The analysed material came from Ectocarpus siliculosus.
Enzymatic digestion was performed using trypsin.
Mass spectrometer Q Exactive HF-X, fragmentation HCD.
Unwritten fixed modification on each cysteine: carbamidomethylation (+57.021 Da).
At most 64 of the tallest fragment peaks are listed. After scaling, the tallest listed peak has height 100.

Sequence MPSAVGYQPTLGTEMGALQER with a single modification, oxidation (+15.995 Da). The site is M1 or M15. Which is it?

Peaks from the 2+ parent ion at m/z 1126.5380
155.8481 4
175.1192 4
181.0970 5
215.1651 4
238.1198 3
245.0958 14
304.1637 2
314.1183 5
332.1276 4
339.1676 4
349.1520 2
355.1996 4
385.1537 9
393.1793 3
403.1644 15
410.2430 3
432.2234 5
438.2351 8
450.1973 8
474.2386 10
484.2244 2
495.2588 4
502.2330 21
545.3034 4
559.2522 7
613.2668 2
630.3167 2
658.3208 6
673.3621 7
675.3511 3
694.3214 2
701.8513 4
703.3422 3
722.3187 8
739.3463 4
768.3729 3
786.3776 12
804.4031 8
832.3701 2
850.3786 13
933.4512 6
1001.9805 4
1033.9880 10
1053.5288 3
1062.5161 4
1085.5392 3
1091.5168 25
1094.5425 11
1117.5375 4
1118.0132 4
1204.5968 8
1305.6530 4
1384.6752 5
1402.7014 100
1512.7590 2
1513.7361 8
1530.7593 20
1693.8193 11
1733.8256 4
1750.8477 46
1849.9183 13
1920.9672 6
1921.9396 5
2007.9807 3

The location is M1: M[Oxidation]PSAVGYQPTLGTEMGALQER. When tested against y10+ at 1091.5168, y13+ at 1402.7014 and y16+ at 1750.8477, the placement at M1 holds and the placement at M15 does not.

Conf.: 99%
Fragment matches: 175.1192 = y1+, 181.0970 = b2-CH4SO+, 245.0958 = b2+, 304.1637 = y2+, 314.1183 = b3-H2O+, 332.1276 = b3+, 339.1676 = b4-CH4SO+, 349.1520 = internal GYQ, 355.1996 = internal PSAV, 385.1537 = b4-H2O+, 403.1644 = b4+, 432.2234 = y3+, 438.2351 = b5-CH4SO+, 474.2386 = a5+, 484.2244 = b5-H2O+, 495.2588 = b6-CH4SO+, 502.2330 = b5+, 545.3034 = y4+, 559.2522 = b6+, 658.3208 = b7-CH4SO+, 673.3621 = y6+, 694.3214 = a7+, 701.8513 = y13++, 722.3187 = b7+, 786.3776 = b8-CH4SO+, 804.4031 = y7+, 832.3701 = b8-H2O+, 850.3786 = b8+, 933.4512 = y8+, 1091.5168 = y10+, 1094.5425 = parent-CH4SO++, 1117.5375 = parent-H2O++, 1204.5968 = y11+, 1305.6530 = y12+, 1384.6752 = b14-CH4SO+, 1402.7014 = y13+, 1512.7590 = y14-H2O+, 1513.7361 = y14-NH3+, 1530.7593 = y14+, 1693.8193 = y15+, 1733.8256 = y16-NH3+, 1750.8477 = y16+, 1849.9183 = y17+, 1920.9672 = y18+, 2007.9807 = y19+